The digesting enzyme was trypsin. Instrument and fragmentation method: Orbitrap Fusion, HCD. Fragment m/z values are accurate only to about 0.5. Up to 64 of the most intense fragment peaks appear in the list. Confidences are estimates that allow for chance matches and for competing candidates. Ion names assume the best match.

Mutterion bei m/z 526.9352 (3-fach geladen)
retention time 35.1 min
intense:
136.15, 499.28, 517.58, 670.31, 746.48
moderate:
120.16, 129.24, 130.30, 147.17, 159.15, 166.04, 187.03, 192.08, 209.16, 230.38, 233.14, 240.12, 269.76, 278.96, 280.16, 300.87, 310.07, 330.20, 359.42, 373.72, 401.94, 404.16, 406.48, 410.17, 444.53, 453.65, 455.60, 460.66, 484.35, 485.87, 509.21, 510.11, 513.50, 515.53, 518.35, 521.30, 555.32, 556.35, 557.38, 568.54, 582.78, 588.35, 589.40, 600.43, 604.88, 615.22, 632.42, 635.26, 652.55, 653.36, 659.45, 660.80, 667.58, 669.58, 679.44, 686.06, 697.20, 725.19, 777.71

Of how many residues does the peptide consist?
Length: 15 residues.

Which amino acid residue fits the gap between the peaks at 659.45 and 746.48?
Gap of 87.03 observed, consistent with residue mass 87.03 for serine (S).

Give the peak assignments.
136.15 → imm Y
746.48 → y(7)
670.31 → b(7)
659.45 → y(6)
588.35 → y(5) or b(12)(2+)
209.16 → b(2)
686.06 → y(13)(2+)
455.60 → y(8)(2+)
280.16 → b(3)
120.16 → imm F
373.72 → y(7)(2+)
460.66 → b(9)(2+)
521.30 → parent-H2O(3+)
147.17 → y(1)
555.32 → b(6)
652.55 → b(13)(2+)

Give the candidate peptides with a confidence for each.
AHAAGFDYSAALKEK
Match probability: 99%
Competing matches: none close

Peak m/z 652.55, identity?
Assignment for m/z 652.55: b(13)(2+), i.e. the first 13 residues (AHAAGFDYSAALK), charge 2+.